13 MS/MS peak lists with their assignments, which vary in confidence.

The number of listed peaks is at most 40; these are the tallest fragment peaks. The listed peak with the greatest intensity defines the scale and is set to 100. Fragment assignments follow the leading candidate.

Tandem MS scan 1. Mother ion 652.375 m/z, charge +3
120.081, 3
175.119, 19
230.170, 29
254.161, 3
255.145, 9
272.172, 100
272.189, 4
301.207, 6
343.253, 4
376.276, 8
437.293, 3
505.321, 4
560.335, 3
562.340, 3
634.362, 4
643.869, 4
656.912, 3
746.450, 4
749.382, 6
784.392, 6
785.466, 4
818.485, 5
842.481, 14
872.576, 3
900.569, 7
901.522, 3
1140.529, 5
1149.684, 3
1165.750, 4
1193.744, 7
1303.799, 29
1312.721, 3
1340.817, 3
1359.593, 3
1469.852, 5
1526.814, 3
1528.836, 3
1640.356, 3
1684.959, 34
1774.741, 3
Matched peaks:
ion	m/z
y1 +R	175.119
y2 +P	272.172
b1 +(tmt)-A	301.207
b6	900.569
b9 +PPV	1193.744
b10 +F	1340.817
b11 +E	1469.852
b13^2 +VD	842.481
y2-18	254.161
y2-17	255.145
a6	872.576
a9	1165.750
imm(F)	120.081
whole tag	230.170
Peptide call: (tmt)-AAGGGK(tmt)PPVFEVDPR [strong, 95%]
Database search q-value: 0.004; Neutral mass: 1954.103 Da

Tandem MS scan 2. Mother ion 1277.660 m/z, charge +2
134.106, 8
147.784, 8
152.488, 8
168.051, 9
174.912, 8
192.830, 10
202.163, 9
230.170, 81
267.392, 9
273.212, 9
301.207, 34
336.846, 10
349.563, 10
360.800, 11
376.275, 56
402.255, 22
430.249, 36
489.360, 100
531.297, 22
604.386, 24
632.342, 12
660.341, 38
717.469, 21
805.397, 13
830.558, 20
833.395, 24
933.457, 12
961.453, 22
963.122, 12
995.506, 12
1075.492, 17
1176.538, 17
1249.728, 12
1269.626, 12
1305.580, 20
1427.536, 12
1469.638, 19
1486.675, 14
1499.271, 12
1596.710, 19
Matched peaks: none
Peptide call: no confident match
Neutral mass: 2553.305 Da

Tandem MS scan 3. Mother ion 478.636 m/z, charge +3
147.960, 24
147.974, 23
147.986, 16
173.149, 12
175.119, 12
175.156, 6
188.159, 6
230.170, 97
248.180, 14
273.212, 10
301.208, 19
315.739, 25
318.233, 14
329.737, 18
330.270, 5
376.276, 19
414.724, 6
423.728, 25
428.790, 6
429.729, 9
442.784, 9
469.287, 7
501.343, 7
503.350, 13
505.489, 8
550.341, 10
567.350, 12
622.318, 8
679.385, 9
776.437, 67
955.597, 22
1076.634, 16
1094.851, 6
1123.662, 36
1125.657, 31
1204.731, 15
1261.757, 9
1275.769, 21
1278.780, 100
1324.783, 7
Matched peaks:
ion	m/z
y1 +K(tmt)	376.276
y3 +SS	550.341
y4 +E	679.385
y5 +P	776.437
y6^2 +K(tmt)	567.350
b1 +(tmt)-A	301.208
b2^2 +K(tmt)	329.737
b4^2 +PE	442.784
a1	273.212
whole tag	230.170
Peptide call: (tmt)-AK(tmt)PESSK(tmt) [strong, 90%]
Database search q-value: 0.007; Neutral mass: 1432.886 Da

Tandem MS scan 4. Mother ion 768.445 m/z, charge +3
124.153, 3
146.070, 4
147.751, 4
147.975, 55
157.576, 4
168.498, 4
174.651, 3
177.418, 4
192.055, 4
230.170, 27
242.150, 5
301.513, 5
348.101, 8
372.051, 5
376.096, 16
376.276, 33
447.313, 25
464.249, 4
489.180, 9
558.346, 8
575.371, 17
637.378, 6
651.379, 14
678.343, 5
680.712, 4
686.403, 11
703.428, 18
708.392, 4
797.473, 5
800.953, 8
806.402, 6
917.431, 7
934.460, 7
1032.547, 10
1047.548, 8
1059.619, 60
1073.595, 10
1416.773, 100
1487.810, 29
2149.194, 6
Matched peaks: none
Peptide call: no reliable match
Neutral mass: 2302.313 Da

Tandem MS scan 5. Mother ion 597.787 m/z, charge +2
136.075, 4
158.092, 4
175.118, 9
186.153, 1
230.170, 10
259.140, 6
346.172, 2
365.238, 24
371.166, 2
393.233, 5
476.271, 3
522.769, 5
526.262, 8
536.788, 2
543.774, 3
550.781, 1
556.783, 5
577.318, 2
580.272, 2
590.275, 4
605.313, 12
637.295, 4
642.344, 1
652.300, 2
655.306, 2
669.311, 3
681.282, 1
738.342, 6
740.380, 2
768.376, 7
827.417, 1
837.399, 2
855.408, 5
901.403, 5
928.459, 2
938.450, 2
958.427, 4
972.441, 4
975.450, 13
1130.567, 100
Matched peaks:
ion	m/z
y1 +R	175.118
y4 +YST	526.262
y5 +E	655.306
b1 +(tmt)-Y	393.233
b3 +M(ox)E	669.311
y1-17	158.092
y2-17	259.140
y3-17	346.172
y5-18	637.295
y6-64	738.342
b2-64	476.271
b3-64	605.313
b4-64	768.376
b5-64	855.408
b5-18	901.403
a1	365.238
imm(Y)	136.075
whole tag	230.170
Peptide call: (tmt)-YM(ox)EYSTR [moderate, 80%]
Neutral mass: 1193.559 Da

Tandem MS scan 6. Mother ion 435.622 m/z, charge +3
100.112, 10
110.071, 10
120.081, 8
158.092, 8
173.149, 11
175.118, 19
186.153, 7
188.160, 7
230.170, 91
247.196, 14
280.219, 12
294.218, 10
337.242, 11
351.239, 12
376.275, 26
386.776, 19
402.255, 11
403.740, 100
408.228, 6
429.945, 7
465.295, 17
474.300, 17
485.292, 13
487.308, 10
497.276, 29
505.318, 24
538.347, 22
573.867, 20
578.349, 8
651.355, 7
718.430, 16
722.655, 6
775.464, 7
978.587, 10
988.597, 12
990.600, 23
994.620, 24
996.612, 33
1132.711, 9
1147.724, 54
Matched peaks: none
Peptide call: no reliable match
Neutral mass: 1303.844 Da

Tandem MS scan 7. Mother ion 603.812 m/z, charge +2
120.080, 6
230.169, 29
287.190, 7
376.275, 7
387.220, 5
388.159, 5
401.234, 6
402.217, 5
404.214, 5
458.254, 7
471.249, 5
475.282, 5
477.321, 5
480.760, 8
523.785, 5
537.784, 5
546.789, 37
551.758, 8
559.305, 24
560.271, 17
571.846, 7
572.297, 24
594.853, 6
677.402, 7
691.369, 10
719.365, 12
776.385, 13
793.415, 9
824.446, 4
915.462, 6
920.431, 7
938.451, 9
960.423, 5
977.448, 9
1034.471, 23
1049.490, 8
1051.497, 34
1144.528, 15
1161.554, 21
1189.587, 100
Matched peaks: none
Peptide call: no reliable match
Neutral mass: 1205.609 Da

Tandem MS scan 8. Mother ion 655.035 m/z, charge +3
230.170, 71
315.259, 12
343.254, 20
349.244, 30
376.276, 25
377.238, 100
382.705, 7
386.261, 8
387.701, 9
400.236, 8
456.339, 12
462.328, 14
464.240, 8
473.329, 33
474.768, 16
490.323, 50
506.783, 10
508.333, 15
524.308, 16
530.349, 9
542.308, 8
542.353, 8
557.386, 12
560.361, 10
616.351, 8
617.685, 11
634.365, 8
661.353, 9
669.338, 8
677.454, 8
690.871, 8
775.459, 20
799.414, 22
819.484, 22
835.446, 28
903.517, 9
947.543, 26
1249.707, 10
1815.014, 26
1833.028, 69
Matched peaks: none
Peptide call: unknown
Neutral mass: 1962.083 Da

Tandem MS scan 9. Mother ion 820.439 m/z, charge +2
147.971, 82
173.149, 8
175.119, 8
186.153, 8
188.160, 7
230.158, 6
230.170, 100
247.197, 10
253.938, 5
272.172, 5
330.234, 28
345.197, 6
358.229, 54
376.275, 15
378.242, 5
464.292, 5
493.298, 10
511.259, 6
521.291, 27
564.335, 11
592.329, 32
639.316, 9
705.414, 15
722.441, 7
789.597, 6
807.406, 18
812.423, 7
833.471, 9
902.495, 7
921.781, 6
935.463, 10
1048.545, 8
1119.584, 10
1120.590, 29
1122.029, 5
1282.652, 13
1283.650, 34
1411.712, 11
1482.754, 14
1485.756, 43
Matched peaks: none
Peptide call: unknown
Neutral mass: 1638.863 Da

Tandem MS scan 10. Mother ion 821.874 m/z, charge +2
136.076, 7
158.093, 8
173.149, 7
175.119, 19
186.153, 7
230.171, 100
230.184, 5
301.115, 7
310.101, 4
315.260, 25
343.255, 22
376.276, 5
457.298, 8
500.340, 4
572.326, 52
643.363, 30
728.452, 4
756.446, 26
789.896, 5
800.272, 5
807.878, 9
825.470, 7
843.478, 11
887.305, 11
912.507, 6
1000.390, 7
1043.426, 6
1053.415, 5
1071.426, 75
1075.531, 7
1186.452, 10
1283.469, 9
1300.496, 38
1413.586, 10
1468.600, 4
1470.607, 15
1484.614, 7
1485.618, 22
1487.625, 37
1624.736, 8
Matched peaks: none
Peptide call: unassigned
Neutral mass: 1641.733 Da

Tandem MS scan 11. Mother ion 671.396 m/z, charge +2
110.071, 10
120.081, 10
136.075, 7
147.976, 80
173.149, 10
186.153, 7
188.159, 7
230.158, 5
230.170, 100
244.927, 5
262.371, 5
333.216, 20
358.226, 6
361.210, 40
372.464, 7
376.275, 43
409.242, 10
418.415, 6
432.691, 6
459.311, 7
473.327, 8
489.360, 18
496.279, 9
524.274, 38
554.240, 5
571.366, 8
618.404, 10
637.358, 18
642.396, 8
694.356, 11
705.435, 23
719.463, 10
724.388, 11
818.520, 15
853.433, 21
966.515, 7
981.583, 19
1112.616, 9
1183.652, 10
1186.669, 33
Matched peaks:
ion	m/z
y1 +K(tmt)	376.275
y2 +L	489.360
y3 +E	618.404
y4 +S	705.435
y5 +I	818.520
y6 +Y	981.583
b1 +(tmt)-M	361.210
b2 +Y	524.274
b3 +I	637.358
b4 +S	724.388
b5 +E	853.433
b6 +L	966.515
a1	333.216
a2	496.279
imm(Y)	136.075
whole tag	230.170
Peptide call: (tmt)-MYISELK(tmt) [very strong, 99%]
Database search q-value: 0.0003; Neutral mass: 1340.777 Da

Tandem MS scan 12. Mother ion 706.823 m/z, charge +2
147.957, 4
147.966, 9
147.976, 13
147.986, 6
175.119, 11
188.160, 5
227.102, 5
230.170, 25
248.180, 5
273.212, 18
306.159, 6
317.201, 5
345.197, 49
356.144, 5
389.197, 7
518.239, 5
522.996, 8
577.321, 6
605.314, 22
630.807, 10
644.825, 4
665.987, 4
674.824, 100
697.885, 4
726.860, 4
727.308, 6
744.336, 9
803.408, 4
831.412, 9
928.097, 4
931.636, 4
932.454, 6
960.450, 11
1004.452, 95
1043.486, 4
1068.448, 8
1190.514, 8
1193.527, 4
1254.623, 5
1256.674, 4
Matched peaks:
ion	m/z
y1 +R	175.119
y2 +M	306.159
y5^2 +EEM(ox)	356.144
y8 +PYP	1068.448
b1 +(tmt)-D	345.197
b3 +PY	605.314
b5 +PE	831.412
b6 +E	960.450
y3-64	389.197
y4-64	518.239
y6-64	744.336
y8-64	1004.452
b7-64	1043.486
a1	317.201
a3	577.321
a5	803.408
a6	932.454
prec-64^2	674.824
whole tag	230.170
Peptide call: (tmt)-DPYPEEM(ox)MR [strong, 95%]; or (tmt)-DPYPEEMM(ox)R [very weak, 5%]
Localization is not certain.
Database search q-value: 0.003; Neutral mass: 1411.631 Da

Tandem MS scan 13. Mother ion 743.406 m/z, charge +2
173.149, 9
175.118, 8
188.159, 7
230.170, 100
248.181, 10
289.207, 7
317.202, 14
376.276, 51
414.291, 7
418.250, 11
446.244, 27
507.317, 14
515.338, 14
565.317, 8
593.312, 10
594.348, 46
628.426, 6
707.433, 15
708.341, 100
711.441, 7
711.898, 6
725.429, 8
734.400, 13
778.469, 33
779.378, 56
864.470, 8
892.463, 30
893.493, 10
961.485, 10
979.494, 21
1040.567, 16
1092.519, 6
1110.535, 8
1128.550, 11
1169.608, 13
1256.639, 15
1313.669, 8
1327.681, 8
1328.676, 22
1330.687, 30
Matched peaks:
ion	m/z
y1 +K(tmt)	376.276
y2 +M	507.317
y3 +S	594.348
y4 +I	707.433
y5 +A	778.469
y6 +D	893.493
y7 +F	1040.567
y8 +E	1169.608
b1 +(tmt)-S	317.202
b2 +E	446.244
b3 +F	593.312
b4 +D	708.341
b5 +A	779.378
b6 +I	892.463
b7 +S	979.494
b8 +M	1110.535
b7-18	961.485
b8-18	1092.519
a1	289.207
a2	418.250
a3	565.317
a6	864.470
prec-18^2	734.400
whole tag	230.170
Peptide call: (tmt)-SEFDAISMK(tmt) [very strong, 99%]
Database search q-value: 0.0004; Neutral mass: 1484.797 Da

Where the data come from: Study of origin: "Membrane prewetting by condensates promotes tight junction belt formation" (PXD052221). The sample analysed here came from Canis lupus familiaris. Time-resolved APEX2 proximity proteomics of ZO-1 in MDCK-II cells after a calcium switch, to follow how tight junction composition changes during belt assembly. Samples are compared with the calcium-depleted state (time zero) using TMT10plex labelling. The digesting enzyme was trypsin. For these measurements the instrument was Orbitrap Fusion Lumos.